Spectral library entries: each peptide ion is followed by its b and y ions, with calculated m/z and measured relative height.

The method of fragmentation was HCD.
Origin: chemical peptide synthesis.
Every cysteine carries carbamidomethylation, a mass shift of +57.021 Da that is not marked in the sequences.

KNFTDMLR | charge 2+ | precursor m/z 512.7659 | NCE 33
> 175.1190/32 y1
> 243.1452/9 b2
> 288.2030/5 y2
> 390.2136/4 b3
> 419.2435/36 y3
> 534.2704/15 y4
> 606.2882/4 b5
> 635.3181/35 y5
> 782.3865/67 y6
> 850.4128/2 b7
> 896.4294/100 y7

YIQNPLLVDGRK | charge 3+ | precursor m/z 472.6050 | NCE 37
> 147.1128/4 y1
> 180.6213/3 y3^2
> 277.1547/15 b2
> 287.6690/3 y5^2
> 303.2139/2 y2
> 344.2110/4 y6^2
> 360.2354/94 y3
> 400.7531/2 y7^2
> 405.2133/19 b3
> 449.2794/19 y8^2
> 475.2623/57 y4
> 506.3009/2 y9^2
> 519.2562/40 b4
> 570.3302/1 y10^2
> 574.3307/81 y5
> 616.3090/10 b5
> 687.4148/100 y6
> 729.3930/3 b6
> 800.4988/18 y7
> 897.5516/62 y8
> 1011.5945/9 y9

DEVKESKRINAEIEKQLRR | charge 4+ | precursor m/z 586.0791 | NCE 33
> 175.1190/23 y1
> 245.0768/42 b2
> 350.7325/13 y5^2
> 471.7958/10 y7^2
> 581.0112/26 y14^3
> 624.0255/71 y15^3
> 666.7238/100 y16^3
> 685.3992/3 y11^2
> 699.7465/48 y17^3
> 821.4258/3 b14^2

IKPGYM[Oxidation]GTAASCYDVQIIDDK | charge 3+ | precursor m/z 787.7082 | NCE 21
> 147.1128/9 y1
> 242.1863/76 b2
> 262.1397/31 y2
> 366.2003/4 y6^2
> 377.1667/71 y3
> 415.7346/4 y7^2
> 468.2364/4 b9^2
> 490.2508/62 y4
> 503.7549/9 b10^2
> 547.2710/11 b11^2
> 554.7797/20 y9^2
> 603.3348/42 y5
> 627.2863/18 b12^2
> 634.7950/33 y10^2
> 678.3110/31 y11^2
> 706.3593/4 b6
> 708.8179/11 b13^2
> 713.8296/7 y12^2
> 731.3934/64 y6
> 749.3481/4 y13^2
> 766.3314/62 b14^2
> 815.8657/27 b15^2
> 828.3827/2 y15^2
> 830.4618/36 y7
> 864.4284/4 b8
> 879.8949/29 b16^2
> 935.4655/11 b9
> 936.4370/31 b17^2
> 945.4888/78 y8
> 992.9790/13 b18^2
> 1006.5026/27 b10
> 1050.4924/13 b19^2
> 1060.4692/100 y19^2
> 1093.5347/13 b11
> 1108.0060/4 b20^2
> 1108.5521/64 y9
> 1124.5166/2 y20^2
> 1253.5653/9 b12
> 1268.5828/20 y10
> 1355.6147/16 y11
> 1426.6519/2 y12
> 1531.6555/2 b14
> 1630.7240/4 b15

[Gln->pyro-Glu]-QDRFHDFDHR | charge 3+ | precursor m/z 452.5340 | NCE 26
> 156.5926/4 y2^2
> 175.1190/20 y1
> 287.6403/8 y4^2
> 312.1779/93 y2
> 334.1510/28 b5^2
> 345.1537/9 y5^2
> 383.1674/3 b3
> 391.6645/79 b6^2
> 413.6832/3 y6^2
> 427.2048/12 y3
> 465.1987/10 b7^2
> 487.2174/2 y7^2
> 522.7122/100 b8^2
> 530.2358/11 b4
> 574.2732/19 y4
> 591.2416/5 b9^2
> 667.2947/11 b5
> 689.3002/25 y5
> 782.3217/10 b6
> 1044.4170/5 b8

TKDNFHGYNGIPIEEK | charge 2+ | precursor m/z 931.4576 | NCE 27
> 276.1554/15 y2
> 405.1980/15 y3
> 615.3348/100 y5
> 743.3471/23 b6
> 759.3728/15 y13^2
> 793.8835/8 b14^2
> 816.8863/15 y14^2
> 858.4048/15 b15^2
> 963.4319/8 b8
> 1119.5681/23 y10
> 1247.5803/77 b11
> 1256.6270/15 y11
> 1457.7172/8 b13
> 1586.7598/15 b14